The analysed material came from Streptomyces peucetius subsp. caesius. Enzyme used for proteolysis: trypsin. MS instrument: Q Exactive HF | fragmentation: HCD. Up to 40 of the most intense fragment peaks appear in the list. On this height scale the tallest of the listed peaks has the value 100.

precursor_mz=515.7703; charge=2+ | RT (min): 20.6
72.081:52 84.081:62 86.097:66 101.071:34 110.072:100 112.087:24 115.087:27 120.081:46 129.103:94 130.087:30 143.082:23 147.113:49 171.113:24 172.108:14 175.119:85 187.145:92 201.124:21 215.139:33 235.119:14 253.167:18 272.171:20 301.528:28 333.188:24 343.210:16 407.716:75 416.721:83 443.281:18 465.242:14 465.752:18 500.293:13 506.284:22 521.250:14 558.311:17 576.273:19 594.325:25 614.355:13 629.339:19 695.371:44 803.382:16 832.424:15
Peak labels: [(72.081, "imm V"), (84.081, "imm K-NH3"), (110.072, "imm H"), (120.081, "imm F"), (129.103, "y1-H2O"), (130.087, "y1-NH3"), (147.113, "y1"), (171.113, "a2"), (407.716, "y7-H2O²⁺"), (416.721, "y7²⁺"), (465.242, "y8²⁺"), (594.325, "y5"), (695.371, "y6"), (832.424, "y7")]
Ranking:
1. TPHTVNSFK - 99%
Monoisotopic mass: 1029.5243 Da
Matched intensity: 50%
Cleavages seen: 5 of 8
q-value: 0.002
From protein: Peptidylprolyl isomerase (OGH68_06200, A0ABY6I294)
Taxon: Streptomyces peucetius
Observed mass: 1029.526 Da